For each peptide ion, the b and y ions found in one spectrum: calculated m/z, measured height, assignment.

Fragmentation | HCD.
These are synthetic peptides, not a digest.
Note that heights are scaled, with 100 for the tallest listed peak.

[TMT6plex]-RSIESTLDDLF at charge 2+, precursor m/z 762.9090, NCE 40
166.086 : 11 = y1 | 279.170 : 4 = y2 | 401.735 : 7 = b5^2+ | 452.258 : 16 = b6^2+
473.303 : 3 = b2 | 508.801 : 14 = b7^2+ | 566.314 : 53 = b8^2+ | 586.387 : 3 = b3
623.827 : 100 = b9^2+ | 680.370 : 3 = b10^2+ | 715.430 : 8 = b4 | 802.462 : 3 = b5
903.510 : 10 = b6 | 1016.594 : 3 = b7 | 1131.621 : 8 = b8 | 1246.648 : 14 = b9

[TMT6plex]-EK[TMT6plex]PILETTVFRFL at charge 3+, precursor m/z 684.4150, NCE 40
132.102 : 6 = y1 | 279.170 : 20 = y2 | 358.739 : 65 = b2^2+ | 407.265 : 31 = b3^2+
435.271 : 8 = y3 | 463.807 : 100 = b4^2+ | 520.349 : 67 = b5^2+ | 582.340 : 30 = y4
584.871 : 92 = b6^2+ | 635.395 : 53 = b7^2+ | 681.408 : 18 = y5 | 685.918 : 56 = b8^2+
716.471 : 17 = b2 | 735.453 : 24 = b9^2+ | 782.456 : 26 = y6 | 808.987 : 9 = b10^2+
847.016 : 26 = y12^2+ | 883.504 : 60 = y7 | 1012.546 : 60 = y8 | 1125.630 : 51 = y9
1168.734 : 8 = b6 | 1238.714 : 10 = y10 | 1335.767 : 76 = y11

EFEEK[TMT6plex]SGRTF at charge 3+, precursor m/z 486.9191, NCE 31
166.086 : 5 = y1 | 267.134 : 4 = y2 | 277.118 : 4 = b2 | 284.148 : 2 = y5^2+
423.235 : 3 = y3 | 462.777 : 57 = y6^2+ | 480.257 : 22 = y4 | 527.298 : 71 = y7^2+
567.289 : 71 = y5 | 591.819 : 100 = y8^2+ | 665.354 : 13 = y9^2+

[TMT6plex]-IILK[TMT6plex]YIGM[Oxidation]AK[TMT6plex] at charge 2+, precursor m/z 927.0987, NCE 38
343.254 : 100 = b1 | 376.276 : 59 = y1 | 447.313 : 35 = y2 | 456.338 : 80 = b2
545.375 : 10 = b5^2+ | 569.422 : 44 = b3 | 601.917 : 12 = b6^2+ | 630.428 : 5 = b7^2+
651.370 : 17 = y4 | 739.464 : 4 = b9^2+ | 755.975 : 8 = y9^2+ | 764.454 : 10 = y5
926.680 : 53 = b4 | 1089.744 : 51 = b5 | 1202.828 : 36 = b6 | 1259.849 : 19 = b7
1477.922 : 4 = b9

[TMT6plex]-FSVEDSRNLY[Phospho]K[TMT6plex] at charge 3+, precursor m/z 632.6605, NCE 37
366.698 : 3 = y3^2+ | 376.276 : 26 = y1 | 377.239 : 10 = b1 | 464.271 : 8 = b2
501.770 : 3 = y5^2+ | 525.775 : 12 = b7^2+ | 545.286 : 100 = y6^2+ | 563.339 : 9 = b3
582.796 : 6 = b8^2+ | 602.800 : 5 = y7^2+ | 619.305 : 14 = y2 | 692.382 : 13 = b4
732.389 : 7 = y3 | 760.371 : 8 = y10^2+ | 760.853 : 6 = b10^2+ | 807.409 : 63 = b5
846.432 : 9 = y4 | 894.441 : 4 = b6

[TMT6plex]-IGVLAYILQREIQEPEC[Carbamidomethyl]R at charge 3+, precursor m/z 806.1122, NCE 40
175.119 : 43 = y1 | 335.150 : 89 = y2 | 343.254 : 34 = b1 | 400.276 : 30 = b2
464.192 : 3 = y3 | 499.344 : 47 = b3 | 561.245 : 100 = y4 | 608.791 : 2 = y9^2+
612.428 : 45 = b4 | 672.820 : 2 = y10^2+ | 678.932 : 9 = b10^2+ | 683.465 : 87 = b5
690.288 : 13 = y5 | 743.453 : 17 = b11^2+ | 799.995 : 11 = b12^2+ | 818.346 : 17 = y6
846.529 : 73 = b6 | 864.024 : 23 = b13^2+ | 867.436 : 5 = y13^2+ | 902.954 : 7 = y14^2+
928.546 : 30 = b14^2+ | 931.430 : 27 = y7 | 977.072 : 3 = b15^2+ | 1009.030 : 5 = y16^2+
1037.541 : 32 = y17^2+ | 1041.594 : 13 = b16^2+ | 1060.473 : 28 = y8 | 1072.697 : 13 = b8
1121.609 : 10 = b17^2+

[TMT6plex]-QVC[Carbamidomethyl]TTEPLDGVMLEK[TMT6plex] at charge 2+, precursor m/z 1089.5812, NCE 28
358.229 : 53 = b1 | 376.276 : 50 = y1 | 457.297 : 43 = b2 | 505.318 : 24 = y2
615.852 : 2 = y9^2+ | 617.328 : 21 = b3 | 618.402 : 17 = y3 | 718.376 : 18 = b4
749.443 : 22 = y4 | 819.423 : 19 = b5 | 848.511 : 3 = y5 | 905.533 : 100 = y6
948.466 : 76 = b6 | 1020.560 : 9 = y7 | 1133.644 : 2 = y8 | 1158.603 : 6 = b8
1230.697 : 48 = y9 | 1273.630 : 45 = b9 | 1330.651 : 2 = b10 | 1359.739 : 7 = y10
1429.719 : 4 = b11 | 1460.787 : 6 = y11 | 1561.834 : 6 = y12 | 1673.844 : 2 = b13
1721.865 : 4 = y13 | 1802.887 : 3 = b14 | 1820.934 : 3 = y14

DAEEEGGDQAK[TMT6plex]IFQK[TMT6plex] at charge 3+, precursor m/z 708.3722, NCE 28
187.071 : 35 = b2 | 316.114 : 30 = b3 | 326.205 : 3 = y3^2+ | 376.276 : 27 = y1
445.157 : 17 = b4 | 504.334 : 30 = y2 | 561.376 : 25 = y5^2+ | 574.199 : 6 = b5
596.895 : 22 = y6^2+ | 631.221 : 2 = b6 | 651.403 : 50 = y3 | 660.924 : 29 = y7^2+
680.315 : 10 = b11^2+ | 718.437 : 12 = y8^2+ | 736.857 : 3 = b12^2+ | 746.948 : 25 = y9^2+
764.487 : 20 = y4 | 775.459 : 100 = y10^2+ | 803.269 : 2 = b8 | 839.980 : 46 = y11^2+
904.501 : 31 = y12^2+ | 969.023 : 5 = y13^2+

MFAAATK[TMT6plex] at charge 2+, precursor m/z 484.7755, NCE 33
279.116 : 68 = b2 | 350.153 : 63 = b3 | 376.276 : 67 = y1 | 421.190 : 6 = b4
477.323 : 86 = y2 | 548.361 : 98 = y3 | 619.398 : 87 = y4 | 690.435 : 100 = y5
837.503 : 8 = y6